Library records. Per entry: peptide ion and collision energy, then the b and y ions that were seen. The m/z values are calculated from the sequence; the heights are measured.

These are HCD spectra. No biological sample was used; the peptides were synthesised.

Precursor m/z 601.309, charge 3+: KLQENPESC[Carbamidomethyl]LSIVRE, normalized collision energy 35
'603.346': 999 y5+
'613.330': 400 b5+
'716.430': 320 y6+
'963.493': 300 y8+
'403.230': 240 y3+
'516.314': 240 y4+
'876.461': 130 y7+
'839.426': 100 b7+
'304.162': 90 y2+
'499.287': 80 b4+
'926.458': 60 b8+
'1086.488': 60 b9+
'370.245': 50 b3+
'420.217': 50 b7++
'595.298': 50 y10++
'355.695': 40 b6++
'463.733': 40 b8++
'148.060': 30 y1+
'242.186': 30 b2+
'307.169': 30 b5++
'1092.535': 20 y9+
'710.383': 10 b6+

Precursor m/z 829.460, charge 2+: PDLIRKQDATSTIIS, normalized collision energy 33
'663.854': 999 b12++
'213.087': 556 b2+
'720.396': 522 b13++
'326.171': 477 b3+
'966.537': 443 b8+
'569.814': 420 b10++
'613.330': 352 b11++
'595.356': 284 b5+
'219.134': 204 y2+
'519.291': 204 b9++
'1037.574': 193 b9+
'1138.621': 148 b10+
'1326.701': 136 b12+
'851.510': 125 b7+
'483.772': 114 b8++
'723.451': 114 b6+
'776.938': 114 b14++
'1439.785': 114 b13+
'439.255': 102 b4+

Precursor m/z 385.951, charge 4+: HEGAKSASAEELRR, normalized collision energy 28
'509.767': 999 y9++
'430.733': 957 y7++
'466.251': 689 y8++
'222.656': 478 y3++
'395.167': 450 b4+
'267.109': 295 b2+
'387.217': 183 y6++
'305.651': 169 b6++
'324.130': 169 b3+
'175.119': 141 y1+
'287.177': 127 y4++
'425.565': 127 y12+++
'523.262': 127 b5+
'468.579': 113 y13+++
'341.169': 70 b7++
'351.698': 56 y5++
'262.135': 42 b5++
'382.879': 42 y10+++
'340.181': 28 y9+++
'456.229': 28 b13+++
'549.247': 28 b11++
'573.815': 28 y10++
'444.304': 14 y3+
'484.725': 14 b10++

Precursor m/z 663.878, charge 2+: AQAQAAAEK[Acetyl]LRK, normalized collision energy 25
'564.330': 999 y10++
'857.520': 639 y7+
'200.103': 589 b2+
'928.557': 589 y8+
'1127.653': 539 y10+
'786.483': 400 y6+
'271.140': 340 b3+
'528.812': 240 y9++
'1056.616': 240 y9+
'628.359': 210 y11++
'715.446': 200 y5+
'470.236': 190 b5+
'399.199': 170 b4+
'541.273': 150 b6+
'586.404': 150 y4+
'590.825': 120 b11++
'303.214': 100 y2+
'416.298': 90 y3+
'147.113': 70 y1+
'612.310': 70 b7+
'1180.643': 60 b11+
'1024.542': 50 b10+
'741.353': 40 b8+

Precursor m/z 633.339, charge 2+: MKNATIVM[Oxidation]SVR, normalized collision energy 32
'1006.535': 999 y9+
'821.455': 460 y7+
'892.492': 440 y8+
'260.143': 390 b2+
'567.819': 290 y10++
'607.323': 280 y5+
'720.407': 260 y6+
'374.186': 250 b3+
'175.119': 140 y1+
'445.223': 100 b4+
'508.255': 100 y4+
'361.219': 70 y3+
'659.354': 50 b6+
'1134.630': 40 y10+
'546.270': 30 b5+
'274.187': 20 y2+

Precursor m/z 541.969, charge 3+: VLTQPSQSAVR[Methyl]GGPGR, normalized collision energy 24
'591.821': 999 y12++
'706.374': 460 y14++
'655.850': 140 y13++
'213.160': 110 b2+
'314.207': 30 b3+
'543.294': 30 y11++
'762.916': 30 y15++
'442.266': 20 b4+

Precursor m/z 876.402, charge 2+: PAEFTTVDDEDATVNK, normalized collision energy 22
'1006.432': 999 y9+
'1206.548': 719 y11+
'1307.596': 599 y12+
'1105.501': 549 y10+
'298.140': 539 b3+
'445.208': 430 b4+
'1454.665': 400 y13+
'546.256': 350 b5+
'261.156': 340 y2+
'746.372': 290 b7+
'891.405': 280 y8+
'647.304': 250 b6+
'169.097': 200 b2+
'861.399': 200 b8+
'1583.707': 200 y14+
'532.309': 190 y5+
'461.272': 170 y4+
'360.224': 160 y3+
'792.357': 160 y14++
'1220.495': 150 b11+
'776.378': 120 y7+
'976.426': 110 b9+
'1491.649': 90 b14+
'147.113': 80 y1+
'1291.532': 80 b12+
'1392.580': 80 b13+
'827.876': 60 y15++
'1605.692': 50 b15+
'1654.744': 50 y15+
'727.836': 40 y13++
'446.206': 30 y8++
'654.302': 10 y12++

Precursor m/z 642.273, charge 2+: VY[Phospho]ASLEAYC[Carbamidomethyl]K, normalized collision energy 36
'343.105': 999 b2+
'307.143': 819 y2+
'941.440': 430 y8+
'541.244': 410 y4+
'470.207': 400 y3+
'414.142': 350 b3+
'147.113': 270 y1+
'670.286': 260 y5+
'1184.469': 260 y9+
'870.403': 250 y7+
'783.371': 150 y6+
'501.174': 140 b4+
'743.301': 50 b6+
'614.259': 40 b5+
'814.338': 20 b7+

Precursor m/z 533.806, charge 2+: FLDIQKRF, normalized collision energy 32
'806.452': 999 y6+
'166.086': 410 y1+
'460.272': 370 y7++
'691.425': 260 y5+
'376.187': 210 b3+
'578.341': 190 y4+
'261.160': 180 b2+
'919.536': 160 y7+
'403.730': 140 y6++
'450.282': 120 y3+
'322.187': 70 y2+
'346.216': 60 y5++
'451.266': 50 b7++